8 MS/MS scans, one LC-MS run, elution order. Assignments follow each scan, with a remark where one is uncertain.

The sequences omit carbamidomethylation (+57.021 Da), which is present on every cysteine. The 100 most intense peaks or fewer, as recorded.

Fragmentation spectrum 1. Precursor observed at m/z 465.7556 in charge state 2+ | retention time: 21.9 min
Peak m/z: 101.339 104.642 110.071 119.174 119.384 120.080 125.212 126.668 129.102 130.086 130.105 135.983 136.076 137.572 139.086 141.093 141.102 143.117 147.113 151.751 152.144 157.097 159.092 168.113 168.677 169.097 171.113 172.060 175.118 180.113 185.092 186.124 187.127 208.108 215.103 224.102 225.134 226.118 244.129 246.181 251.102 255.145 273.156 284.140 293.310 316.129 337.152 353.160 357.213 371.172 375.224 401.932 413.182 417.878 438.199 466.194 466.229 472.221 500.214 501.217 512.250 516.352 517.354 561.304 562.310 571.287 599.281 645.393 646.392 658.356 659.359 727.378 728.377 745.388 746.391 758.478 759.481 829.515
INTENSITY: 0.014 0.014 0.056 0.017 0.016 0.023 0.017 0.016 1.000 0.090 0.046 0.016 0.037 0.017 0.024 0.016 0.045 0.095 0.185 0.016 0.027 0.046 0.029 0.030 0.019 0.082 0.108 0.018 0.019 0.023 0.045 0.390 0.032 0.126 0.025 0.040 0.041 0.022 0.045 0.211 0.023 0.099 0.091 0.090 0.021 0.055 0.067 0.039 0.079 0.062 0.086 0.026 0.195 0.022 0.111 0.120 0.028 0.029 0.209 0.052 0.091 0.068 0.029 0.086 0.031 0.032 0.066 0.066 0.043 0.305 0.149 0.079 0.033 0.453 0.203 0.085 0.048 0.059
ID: GKSPWEVK
Reliability: 99%
Next best: none close
Interpreted peaks: 129.102 -> y1-H2O+ | 130.086 -> y1-NH3+ | 130.105 -> y1-H2O+ isotope | 147.113 -> y1+ | 159.092 -> Imm-W | 168.113 -> b2-H2O+ | 169.097 -> b2-NH3+ | 186.124 -> b2+ | 187.127 -> b2+ isotope | 246.181 -> y2+ | 255.145 -> b3-H2O+ | 273.156 -> b3+ | 353.160 -> internal SPW-H2O | 357.213 -> y3-H2O+ | 371.172 -> internal SPW | 375.224 -> y3+ | 413.182 -> internal PWE | 500.214 -> internal SPWE | 501.217 -> internal SPWE isotope | 512.250 -> internal PWEV | 561.304 -> y4+ | 562.310 -> y4+ isotope | 658.356 -> y5+ | 659.359 -> y5+ isotope | 727.378 -> y6-H2O+ | 728.377 -> y6-H2O+ isotope | 745.388 -> y6+ | 746.391 -> y6+ isotope
Further peaks fit a co-eluting peptide: VALEAGLKK [z=2] - 171.113 -> b2+ | 516.352 -> y5+ | 645.393 -> y6+ | 758.478 -> y7+ | 829.515 -> y8+

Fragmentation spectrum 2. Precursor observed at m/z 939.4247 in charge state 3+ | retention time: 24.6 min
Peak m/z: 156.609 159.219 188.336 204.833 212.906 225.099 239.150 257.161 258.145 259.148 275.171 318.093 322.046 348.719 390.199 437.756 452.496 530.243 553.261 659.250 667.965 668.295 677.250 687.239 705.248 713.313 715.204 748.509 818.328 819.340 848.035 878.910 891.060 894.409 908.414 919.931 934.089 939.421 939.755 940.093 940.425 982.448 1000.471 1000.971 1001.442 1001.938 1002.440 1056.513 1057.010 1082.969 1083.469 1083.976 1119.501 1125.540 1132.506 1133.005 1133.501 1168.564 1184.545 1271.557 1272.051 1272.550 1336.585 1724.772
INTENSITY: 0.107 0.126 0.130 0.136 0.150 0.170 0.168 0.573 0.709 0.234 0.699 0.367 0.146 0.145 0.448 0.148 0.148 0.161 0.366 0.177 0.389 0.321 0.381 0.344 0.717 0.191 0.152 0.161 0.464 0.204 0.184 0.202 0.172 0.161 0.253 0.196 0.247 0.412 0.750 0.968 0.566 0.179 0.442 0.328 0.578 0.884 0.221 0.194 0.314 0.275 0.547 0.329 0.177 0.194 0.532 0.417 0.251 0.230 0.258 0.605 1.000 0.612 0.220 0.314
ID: SDDYSHIKDNYRPSHADYVYDQK
Reliability: 90%
Next best: none close
Interpreted peaks: 225.099 -> internal SH | 257.161 -> y2-H2O+ | 258.145 -> y2-NH3+ | 259.148 -> y2-NH3+ isotope | 275.171 -> y2+ | 318.093 -> b3+ | 390.199 -> y3+ | 553.261 -> y4+ | 677.250 -> a6+ | 687.239 -> b6-H2O+ | 705.248 -> b6+ | 818.328 -> b7+ | 908.414 -> b15++ | 939.421 -> precursor+++ | 939.755 -> precursor+++ isotope | 940.093 -> precursor+++ 2nd isotope | 940.425 -> precursor+++ 3rd isotope | 1056.513 -> y17++ | 1057.010 -> y17++ isotope | 1082.969 -> b18++ | 1083.469 -> b18++ isotope | 1083.976 -> b18++ 2nd isotope | 1132.506 -> b19++ | 1133.005 -> b19++ isotope | 1133.501 -> b19++ 2nd isotope | 1168.564 -> y19++ | 1271.557 -> b21++ | 1272.051 -> b21++ isotope | 1272.550 -> b21++ 2nd isotope

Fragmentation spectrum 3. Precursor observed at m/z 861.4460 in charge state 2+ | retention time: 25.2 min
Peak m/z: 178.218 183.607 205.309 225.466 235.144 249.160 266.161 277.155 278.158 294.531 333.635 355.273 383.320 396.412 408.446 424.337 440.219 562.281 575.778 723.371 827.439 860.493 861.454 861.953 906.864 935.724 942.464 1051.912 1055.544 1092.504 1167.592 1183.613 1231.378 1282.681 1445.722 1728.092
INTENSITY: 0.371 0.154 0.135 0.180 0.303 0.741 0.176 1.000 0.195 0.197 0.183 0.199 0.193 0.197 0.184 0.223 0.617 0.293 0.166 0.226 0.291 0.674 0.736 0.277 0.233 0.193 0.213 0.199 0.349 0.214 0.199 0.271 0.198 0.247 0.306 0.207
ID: YIYVQLDHKVDNSK
Reliability: 99%
Next best: none close
Interpreted peaks: 249.160 -> a2+ | 266.161 -> internal HK | 277.155 -> b2+ | 278.158 -> b2+ isotope | 440.219 -> b3+ | 562.281 -> y5+ | 723.371 -> y12++ | 827.439 -> y7+ | 942.464 -> y8+ | 1055.544 -> y9+ | 1183.613 -> y10+ | 1282.681 -> y11+ | 1445.722 -> y12+

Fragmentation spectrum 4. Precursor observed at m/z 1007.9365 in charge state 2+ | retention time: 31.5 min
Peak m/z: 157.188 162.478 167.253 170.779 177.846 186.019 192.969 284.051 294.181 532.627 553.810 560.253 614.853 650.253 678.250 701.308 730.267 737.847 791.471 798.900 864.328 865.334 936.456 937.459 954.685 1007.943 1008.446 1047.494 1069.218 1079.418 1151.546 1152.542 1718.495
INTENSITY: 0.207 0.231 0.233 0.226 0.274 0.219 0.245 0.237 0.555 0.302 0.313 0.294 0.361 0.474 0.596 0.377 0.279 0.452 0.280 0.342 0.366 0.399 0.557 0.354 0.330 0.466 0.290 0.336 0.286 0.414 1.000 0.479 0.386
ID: YDFDHWSQGGNANQTFK
Reliability: 90%
Next best: none close
Interpreted peaks: 294.181 -> y2+ | 650.253 -> a5+ | 678.250 -> b5+ | 737.847 -> y13++ | 864.328 -> b6+ | 865.334 -> b6+ isotope | 936.456 -> y9+ | 937.459 -> y9+ isotope | 1047.494 -> y10-NH3+ | 1079.418 -> b8+ | 1151.546 -> y11+ | 1152.542 -> y11+ isotope

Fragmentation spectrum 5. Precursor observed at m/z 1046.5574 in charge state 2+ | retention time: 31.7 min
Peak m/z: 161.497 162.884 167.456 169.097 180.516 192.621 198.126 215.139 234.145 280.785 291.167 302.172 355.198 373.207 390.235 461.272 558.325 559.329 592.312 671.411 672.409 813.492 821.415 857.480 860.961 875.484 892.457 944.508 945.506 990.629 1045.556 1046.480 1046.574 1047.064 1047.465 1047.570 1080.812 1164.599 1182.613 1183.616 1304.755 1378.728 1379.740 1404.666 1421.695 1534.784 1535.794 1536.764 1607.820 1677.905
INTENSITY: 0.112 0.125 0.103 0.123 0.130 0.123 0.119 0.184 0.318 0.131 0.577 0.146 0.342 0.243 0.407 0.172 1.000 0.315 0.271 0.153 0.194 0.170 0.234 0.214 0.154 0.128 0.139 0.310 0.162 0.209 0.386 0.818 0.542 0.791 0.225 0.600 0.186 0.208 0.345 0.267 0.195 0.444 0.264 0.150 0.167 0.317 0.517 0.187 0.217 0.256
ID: ASITLGGNPVHTSGELPAVGSK
Reliability: 99%
Next best: none close
Interpreted peaks: 169.097 -> internal PA | 215.139 -> internal IT | 234.145 -> y2+ | 291.167 -> y3+ | 302.172 -> internal SIT | 355.198 -> b4-H2O+ | 373.207 -> b4+ | 390.235 -> y4+ | 461.272 -> y5+ | 558.325 -> y6+ | 559.329 -> y6+ isotope | 671.411 -> y7+ | 857.480 -> y9+ | 944.508 -> y10+ | 945.506 -> y10+ isotope | 1164.599 -> y12-H2O+ | 1182.613 -> y12+ | 1183.616 -> y12+ isotope | 1378.728 -> y14+ | 1379.740 -> y14+ isotope | 1404.666 -> b15-NH3+ | 1421.695 -> b15+ | 1534.784 -> b16+ | 1535.794 -> b16+ isotope

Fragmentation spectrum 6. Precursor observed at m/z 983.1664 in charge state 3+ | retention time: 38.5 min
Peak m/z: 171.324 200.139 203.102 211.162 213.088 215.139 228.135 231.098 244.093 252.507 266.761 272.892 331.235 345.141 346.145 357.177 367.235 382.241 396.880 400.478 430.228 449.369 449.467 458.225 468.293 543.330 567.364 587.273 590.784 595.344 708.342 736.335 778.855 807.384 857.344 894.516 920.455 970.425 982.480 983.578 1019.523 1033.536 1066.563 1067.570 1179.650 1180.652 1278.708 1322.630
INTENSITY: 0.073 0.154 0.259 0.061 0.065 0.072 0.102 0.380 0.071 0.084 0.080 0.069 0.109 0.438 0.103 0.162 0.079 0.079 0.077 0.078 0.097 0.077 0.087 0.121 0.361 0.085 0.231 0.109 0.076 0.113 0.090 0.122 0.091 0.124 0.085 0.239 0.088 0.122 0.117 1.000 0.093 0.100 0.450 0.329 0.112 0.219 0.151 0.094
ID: TENIEILM(+15.99)NHDTLEVLGDNNVVHAIK
Reliability: 90%
Next best: none close
Interpreted peaks: 200.139 -> internal NI-CO | 203.102 -> a2+ | 213.088 -> b2-H2O+ | 215.139 -> internal TL | 228.135 -> internal NI | 231.098 -> b2+ | 244.093 -> internal EN | 331.235 -> y3+ | 345.141 -> b3+ | 346.145 -> b3+ isotope | 357.177 -> internal ENI | 430.228 -> a4+ | 458.225 -> b4+ | 468.293 -> y4+ | 567.364 -> y5+ | 587.273 -> b5+ | 894.516 -> y8+ | 1066.563 -> y10+ | 1067.570 -> y10+ isotope | 1179.650 -> y11+ | 1278.708 -> y12+

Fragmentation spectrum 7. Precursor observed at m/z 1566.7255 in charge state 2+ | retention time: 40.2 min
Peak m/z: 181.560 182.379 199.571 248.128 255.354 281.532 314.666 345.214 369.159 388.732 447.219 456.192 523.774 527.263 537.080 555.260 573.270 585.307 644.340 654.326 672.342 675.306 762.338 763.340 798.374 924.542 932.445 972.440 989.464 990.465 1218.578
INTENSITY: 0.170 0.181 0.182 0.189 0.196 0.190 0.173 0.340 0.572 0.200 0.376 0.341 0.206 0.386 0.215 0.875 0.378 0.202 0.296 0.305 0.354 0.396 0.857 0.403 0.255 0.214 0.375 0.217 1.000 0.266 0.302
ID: SPMGTVVGSFATTQASYTEEVGGISNNANDK
Reliability: 60%
Next best: none close
Interpreted peaks: 447.219 -> y4+ | 456.192 -> b5-H2O+ | 555.260 -> b6-H2O+ | 573.270 -> b6+ | 585.307 -> internal PMGTVV | 644.340 -> a7+ | 654.326 -> b7-H2O+ | 672.342 -> b7+ | 675.306 -> y6+ | 762.338 -> y7+ | 763.340 -> y7+ isotope | 932.445 -> y9+ | 972.440 -> y10-NH3+ | 989.464 -> y10+ | 990.465 -> y10+ isotope | 1218.578 -> b13-H2O+

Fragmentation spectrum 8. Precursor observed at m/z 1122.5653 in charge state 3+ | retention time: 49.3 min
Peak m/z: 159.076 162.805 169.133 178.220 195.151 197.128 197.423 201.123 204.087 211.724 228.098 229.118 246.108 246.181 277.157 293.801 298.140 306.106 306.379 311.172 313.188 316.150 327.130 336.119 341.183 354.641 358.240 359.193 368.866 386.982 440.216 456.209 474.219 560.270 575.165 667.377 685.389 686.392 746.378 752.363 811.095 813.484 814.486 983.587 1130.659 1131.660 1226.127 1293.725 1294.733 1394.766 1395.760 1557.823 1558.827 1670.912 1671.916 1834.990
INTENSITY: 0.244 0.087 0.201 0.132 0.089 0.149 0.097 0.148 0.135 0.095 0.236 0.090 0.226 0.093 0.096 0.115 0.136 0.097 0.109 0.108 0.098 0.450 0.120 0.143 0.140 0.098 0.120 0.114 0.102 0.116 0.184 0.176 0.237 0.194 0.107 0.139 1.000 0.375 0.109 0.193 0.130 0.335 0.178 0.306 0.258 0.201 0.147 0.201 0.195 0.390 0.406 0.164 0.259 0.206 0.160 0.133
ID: SASLDITNNPVFTDGYLYTYFGIKPNDIVK
Reliability: 90%
Next best: none close
Interpreted peaks: 159.076 -> b2+ | 169.133 -> internal PV-CO | 197.128 -> internal PV | 201.123 -> internal SL | 228.098 -> b3-H2O+ | 229.118 -> internal LD | 246.108 -> b3+ | 246.181 -> y2+ | 277.157 -> internal YL | 298.140 -> internal SLD-H2O | 311.172 -> internal NPV | 316.150 -> internal SLD | 327.130 -> internal PND | 336.119 -> internal DGY | 341.183 -> b4-H2O+ | 359.193 -> b4+ | 440.216 -> internal YLY | 456.209 -> b5-H2O+ | 474.219 -> b5+ | 560.270 -> internal PVFTD | 667.377 -> y6-H2O+ | 685.389 -> y6+ | 686.392 -> y6+ isotope | 813.484 -> y7+ | 814.486 -> y7+ isotope | 983.587 -> y9+ | 1130.659 -> y10+ | 1131.660 -> y10+ isotope | 1293.725 -> y11+ | 1294.733 -> y11+ isotope | 1394.766 -> y12+ | 1395.760 -> y12+ isotope | 1557.823 -> y13+ | 1558.827 -> y13+ isotope | 1670.912 -> y14+ | 1671.916 -> y14+ isotope

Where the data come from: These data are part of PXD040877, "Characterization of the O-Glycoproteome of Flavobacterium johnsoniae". The biological source of the sample is Flavobacterium johnsoniae UW101. The sample: strain: UW101; extract: SDS-PAGE gel bands, trypsin digest. Digestion protease: trypsin. The instrument in this experiment was Orbitrap Fusion Lumos.